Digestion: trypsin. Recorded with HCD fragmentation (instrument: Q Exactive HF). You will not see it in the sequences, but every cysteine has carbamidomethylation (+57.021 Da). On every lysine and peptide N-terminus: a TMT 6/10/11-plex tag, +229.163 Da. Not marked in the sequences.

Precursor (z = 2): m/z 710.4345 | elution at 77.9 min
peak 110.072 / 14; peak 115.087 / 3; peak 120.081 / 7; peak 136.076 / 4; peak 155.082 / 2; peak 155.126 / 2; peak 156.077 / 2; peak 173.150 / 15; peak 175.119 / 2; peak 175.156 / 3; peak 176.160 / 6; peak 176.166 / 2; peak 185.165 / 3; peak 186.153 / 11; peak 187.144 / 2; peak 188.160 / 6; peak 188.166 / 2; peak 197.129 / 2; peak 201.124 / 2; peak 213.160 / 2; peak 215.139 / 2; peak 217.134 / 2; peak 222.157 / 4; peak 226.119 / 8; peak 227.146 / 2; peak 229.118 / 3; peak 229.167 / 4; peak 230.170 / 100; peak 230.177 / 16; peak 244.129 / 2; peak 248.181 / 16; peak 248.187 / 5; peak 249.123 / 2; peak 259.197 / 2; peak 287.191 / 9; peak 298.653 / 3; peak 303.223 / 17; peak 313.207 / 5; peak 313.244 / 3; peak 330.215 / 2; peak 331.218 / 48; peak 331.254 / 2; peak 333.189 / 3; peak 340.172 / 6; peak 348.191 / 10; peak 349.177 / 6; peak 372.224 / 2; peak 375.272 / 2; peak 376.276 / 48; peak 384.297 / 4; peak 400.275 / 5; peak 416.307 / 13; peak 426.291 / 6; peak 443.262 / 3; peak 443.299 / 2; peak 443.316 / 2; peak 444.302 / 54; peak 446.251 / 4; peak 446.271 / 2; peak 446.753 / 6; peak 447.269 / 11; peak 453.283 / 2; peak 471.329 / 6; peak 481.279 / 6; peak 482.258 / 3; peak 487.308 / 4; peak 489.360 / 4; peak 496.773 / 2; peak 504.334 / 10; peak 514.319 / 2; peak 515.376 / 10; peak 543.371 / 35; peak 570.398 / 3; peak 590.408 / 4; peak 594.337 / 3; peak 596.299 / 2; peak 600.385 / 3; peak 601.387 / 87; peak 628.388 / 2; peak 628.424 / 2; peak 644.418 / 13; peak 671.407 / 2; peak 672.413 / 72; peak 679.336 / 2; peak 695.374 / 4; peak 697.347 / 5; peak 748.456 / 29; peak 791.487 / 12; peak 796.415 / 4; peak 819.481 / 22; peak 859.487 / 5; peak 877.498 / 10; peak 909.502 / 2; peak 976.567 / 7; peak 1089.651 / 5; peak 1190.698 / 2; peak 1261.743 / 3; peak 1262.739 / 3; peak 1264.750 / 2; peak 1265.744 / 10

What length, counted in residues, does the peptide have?
8 residues long.

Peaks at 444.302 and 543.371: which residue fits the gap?
Delta = 99.069; match: valine (V) (residue mass 99.068).

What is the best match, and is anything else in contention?
#1 TLVEFPQK 0.99

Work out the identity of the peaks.
120.081 Imm-F; 185.165 LV-CO internal; 201.124 VE-CO internal; 213.160 LV internal; 226.119 PQ internal; 229.118 VE internal; 230.170 cleaved tag; 303.223 a1+; 331.218 b1+; 376.276 y1+; 416.307 a2+; 426.291 b2-H2O+; 444.302 b2+; 487.308 y2-NH3+; 504.334 y2+; 515.376 a3+; 543.371 b3+; 601.387 y3+; 644.418 a4+; 672.413 b4+; 748.456 y4+; 791.487 a5+; 819.481 b5+; 859.487 y5-H2O+; 877.498 y5+; 976.567 y6+; 1089.651 y7+